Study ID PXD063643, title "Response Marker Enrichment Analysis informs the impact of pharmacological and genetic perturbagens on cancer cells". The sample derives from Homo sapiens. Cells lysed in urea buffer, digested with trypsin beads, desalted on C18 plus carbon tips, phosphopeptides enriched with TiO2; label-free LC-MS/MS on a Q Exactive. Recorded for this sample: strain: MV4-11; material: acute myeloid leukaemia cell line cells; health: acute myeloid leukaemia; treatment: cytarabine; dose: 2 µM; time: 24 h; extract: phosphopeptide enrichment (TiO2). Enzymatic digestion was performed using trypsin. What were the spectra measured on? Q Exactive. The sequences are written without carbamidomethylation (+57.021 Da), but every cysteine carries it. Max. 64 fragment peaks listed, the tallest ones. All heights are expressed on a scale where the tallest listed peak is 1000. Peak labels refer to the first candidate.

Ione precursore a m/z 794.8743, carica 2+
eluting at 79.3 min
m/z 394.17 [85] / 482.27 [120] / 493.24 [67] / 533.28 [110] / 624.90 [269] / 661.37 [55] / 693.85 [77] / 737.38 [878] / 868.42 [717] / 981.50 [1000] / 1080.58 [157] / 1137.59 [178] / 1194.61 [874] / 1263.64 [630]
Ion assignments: {"533.28": "y4", "737.38": "y6 +GF", "868.42": "y7 +M", "981.50": "y8 +L", "1080.58": "y9 +V", "1137.59": "y10 +G", "1194.61": "y11 +G", "1263.64": "y12-H3PO4"}
Ranking: {"NLS(ph)GGVLMGFMLNR": "99%"}
Modifications: phosphorylation on S3
Calculated mass: 1587.7303 Da
Precursor mass error: +2.4 ppm
Protein match: C-myc promoter-binding protein (DENND4A, Q7Z401)
Position in protein: 1033-1046
Species: Homo sapiens
Order taken from the database: N1-S3, G9-F10, M11-R14